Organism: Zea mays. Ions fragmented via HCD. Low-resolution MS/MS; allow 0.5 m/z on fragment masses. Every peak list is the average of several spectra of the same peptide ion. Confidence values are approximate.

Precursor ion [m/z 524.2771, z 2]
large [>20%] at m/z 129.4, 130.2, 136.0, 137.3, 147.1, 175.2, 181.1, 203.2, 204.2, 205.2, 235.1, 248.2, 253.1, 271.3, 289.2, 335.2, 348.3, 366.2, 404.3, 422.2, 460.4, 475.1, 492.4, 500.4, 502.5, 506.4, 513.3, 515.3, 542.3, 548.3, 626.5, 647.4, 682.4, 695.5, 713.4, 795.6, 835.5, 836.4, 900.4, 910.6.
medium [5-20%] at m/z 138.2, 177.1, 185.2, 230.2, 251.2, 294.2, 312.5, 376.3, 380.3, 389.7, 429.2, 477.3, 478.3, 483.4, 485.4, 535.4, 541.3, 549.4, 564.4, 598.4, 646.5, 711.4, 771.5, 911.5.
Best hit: HDLFLSSTK
Conf.: 99%
Runners-up: nothing close
Monoisotopic mass: 1046.5397 Da; Backbone bonds with an ion: 8 of 8; Order taken from the database: none
Fragment ions:
147.1 → y1
230.2 → y2-H2O
235.1 → b2-H2O
248.2 → y2
253.1 → b2
335.2 → y3
366.2 → b3
404.3 → y4-H2O
422.2 → y4
513.3 → b4
515.3 → p-H2O++
535.4 → y5
626.5 → b5
682.4 → y6
695.5 → b6-H2O
713.4 → b6
795.6 → y7
910.6 → y8
911.5 → y8 isotope